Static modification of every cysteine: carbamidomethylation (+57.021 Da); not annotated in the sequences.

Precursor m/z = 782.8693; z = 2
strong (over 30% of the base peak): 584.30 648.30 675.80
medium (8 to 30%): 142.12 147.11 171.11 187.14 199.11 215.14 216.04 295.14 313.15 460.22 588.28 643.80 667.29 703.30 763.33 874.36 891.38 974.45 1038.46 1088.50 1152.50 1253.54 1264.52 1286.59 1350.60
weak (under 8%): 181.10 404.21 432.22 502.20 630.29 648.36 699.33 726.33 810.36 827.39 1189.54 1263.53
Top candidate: LTPTNFQDPM[+15.9949]QEK
Match confidence: near certain
Precursor mass error: +0.1 ppm
Interpreted peaks: 147.11 is y1, 171.11 is int TP-CO, 181.10 is int TP-H2O, 187.14 is a2, 199.11 is int TP, 215.14 is b2, 295.14 is int PTN-H2O, 313.15 is int PTN, 404.21 is y3, 460.22 is int PTNF, 502.20 is int PM[+15.9949]QE, 584.30 is y5-CH4SO, 588.28 is int PTNFQ, 630.29 is y5-H2O, 643.80 is y11-CH4SO++, 648.30 is y5, 667.29 is y11-NH3++, 675.80 is y11++, 699.33 is y6-CH4SO, 703.30 is int PTNFQD, 726.33 is y12++, 763.33 is y6, 827.39 is y7-CH4SO, 874.36 is y7-NH3, 891.38 is y7, 974.45 is y8-CH4SO, 1038.46 is y8, 1088.50 is y9-CH4SO, 1152.50 is y9, 1189.54 is y10-CH4SO, 1253.54 is y10, 1286.59 is y11-CH4SO, 1350.60 is y11

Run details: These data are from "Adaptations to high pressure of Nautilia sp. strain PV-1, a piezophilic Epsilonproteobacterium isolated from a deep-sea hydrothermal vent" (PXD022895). The material is from Nautilia sp. PV-1. Sample conditions: strain: PV-1; material: cells; genome: NZ_CP026530. Cleaved with trypsin. The data come from Q Exactive HF.